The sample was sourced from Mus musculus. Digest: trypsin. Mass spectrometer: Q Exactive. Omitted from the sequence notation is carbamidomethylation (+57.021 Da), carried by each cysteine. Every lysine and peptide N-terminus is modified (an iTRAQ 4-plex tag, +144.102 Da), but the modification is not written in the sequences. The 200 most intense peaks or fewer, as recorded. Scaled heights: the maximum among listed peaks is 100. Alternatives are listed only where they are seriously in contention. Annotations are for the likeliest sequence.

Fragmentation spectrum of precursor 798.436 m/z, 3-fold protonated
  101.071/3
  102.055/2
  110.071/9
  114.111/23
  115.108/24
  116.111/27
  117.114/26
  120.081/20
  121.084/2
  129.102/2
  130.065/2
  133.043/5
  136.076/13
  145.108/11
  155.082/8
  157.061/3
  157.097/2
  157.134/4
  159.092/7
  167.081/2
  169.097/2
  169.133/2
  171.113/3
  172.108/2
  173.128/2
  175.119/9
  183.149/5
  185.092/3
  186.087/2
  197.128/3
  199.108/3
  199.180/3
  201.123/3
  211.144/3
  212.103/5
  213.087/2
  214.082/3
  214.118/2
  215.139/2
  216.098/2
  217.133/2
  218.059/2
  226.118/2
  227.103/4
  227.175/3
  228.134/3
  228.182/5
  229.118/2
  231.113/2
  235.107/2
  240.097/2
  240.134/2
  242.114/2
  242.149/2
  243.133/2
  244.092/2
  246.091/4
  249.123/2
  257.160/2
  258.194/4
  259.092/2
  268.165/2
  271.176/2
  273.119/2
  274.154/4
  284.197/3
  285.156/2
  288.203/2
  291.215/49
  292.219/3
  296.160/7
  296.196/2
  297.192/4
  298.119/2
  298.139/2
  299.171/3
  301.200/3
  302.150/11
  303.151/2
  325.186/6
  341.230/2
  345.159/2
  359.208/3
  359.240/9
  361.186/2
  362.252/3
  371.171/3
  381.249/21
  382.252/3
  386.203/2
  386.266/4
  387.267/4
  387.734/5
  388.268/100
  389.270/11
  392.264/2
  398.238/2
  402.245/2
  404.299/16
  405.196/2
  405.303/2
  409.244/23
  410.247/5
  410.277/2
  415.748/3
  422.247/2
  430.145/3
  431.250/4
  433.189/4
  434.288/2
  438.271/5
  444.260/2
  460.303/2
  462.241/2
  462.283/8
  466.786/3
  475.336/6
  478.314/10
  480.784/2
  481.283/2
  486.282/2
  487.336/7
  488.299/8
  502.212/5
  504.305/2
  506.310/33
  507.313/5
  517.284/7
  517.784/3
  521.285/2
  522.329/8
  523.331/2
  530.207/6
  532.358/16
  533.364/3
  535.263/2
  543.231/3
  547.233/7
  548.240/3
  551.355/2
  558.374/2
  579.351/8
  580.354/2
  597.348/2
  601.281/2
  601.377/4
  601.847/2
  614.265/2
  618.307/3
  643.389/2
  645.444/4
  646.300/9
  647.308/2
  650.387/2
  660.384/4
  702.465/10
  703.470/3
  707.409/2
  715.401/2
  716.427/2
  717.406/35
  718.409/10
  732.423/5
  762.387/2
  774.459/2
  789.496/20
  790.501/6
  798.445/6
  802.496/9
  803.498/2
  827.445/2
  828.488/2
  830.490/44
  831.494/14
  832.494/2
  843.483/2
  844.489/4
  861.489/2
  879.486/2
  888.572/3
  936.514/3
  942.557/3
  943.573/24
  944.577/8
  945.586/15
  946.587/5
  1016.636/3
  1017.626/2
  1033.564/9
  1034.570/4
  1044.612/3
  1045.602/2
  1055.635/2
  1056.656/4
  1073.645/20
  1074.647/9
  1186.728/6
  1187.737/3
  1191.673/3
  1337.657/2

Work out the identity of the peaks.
{"291.215": "y1 +K", "388.268": "y2 +P", "487.336": "y3 +V", "601.377": "y4 +N", "732.423": "y5 +M", "879.486": "y6 +F", "936.514": "y7 +G", "1033.564": "y8 +P", "517.284": "y8 2+", "1337.657": "y11 +GCS", "258.194": "b1 +L", "359.240": "b2 +T", "506.310": "b3 +F", "660.384": "b5 +PG", "717.406": "b6 +G", "830.490": "b7 +L", "943.573": "b8 +L", "1056.656": "b9 +I", "341.230": "b2-H2O", "488.299": "b3-H2O", "478.314": "a3", "802.496": "a7", "155.082": "int. PG", "157.097": "int. SP-CO", "167.081": "int. SP-H2O", "169.133": "int. VP-CO", "171.113": "int. GL", "185.092": "int. SP", "197.128": "int. VP", "199.180": "int. LL-CO", "212.103": "int. PGG", "214.118": "int. NV", "218.059": "int. GC", "227.175": "int. LL", "228.134": "int. GGL", "231.113": "int. TF-H2O", "242.114": "int. SPG", "246.091": "int. MN", "249.123": "int. TF", "284.197": "int. GLL", "302.150": "int. FPG", "325.186": "int. PGGL", "345.159": "int. MNV", "433.189": "int. PGFM", "438.271": "int. PGGLL", "547.233": "int. PGFMN", "551.355": "int. PGGLLI", "646.300": "int. PGFMNV", "120.081": "immonium F", "133.043": "immonium C(cam)", "145.108": "cleaved tag", "114.111": "tag reporter", "115.108": "tag reporter", "116.111": "tag reporter", "117.114": "tag reporter", "121.084": "immonium F isotope", "292.219": "y1 isotope", "303.151": "int. FPG isotope", "389.270": "y2 isotope", "507.313": "b3 isotope", "517.784": "y8 2+ isotope", "548.240": "int. PGFMN isotope", "647.308": "int. PGFMNV isotope", "718.409": "b6 isotope", "803.498": "a7 isotope", "831.494": "b7 isotope", "832.494": "b7 2nd isotope", "944.577": "b8 isotope", "1034.570": "y8 isotope"}

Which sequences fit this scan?
LTFPGGLLIGCSPGFMNVPK
Estimated confidence: secure

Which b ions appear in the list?
b1, b2, b3, b5, b6, b7, b8 and b9.

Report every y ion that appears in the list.
y1, y2, y3, y4, y5, y6, y7, y8 and y11.

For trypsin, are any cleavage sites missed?
No, none.

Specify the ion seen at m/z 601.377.
What appears at m/z 601.377 is y4, namely the last 4 residues (NVPK), charge 1+.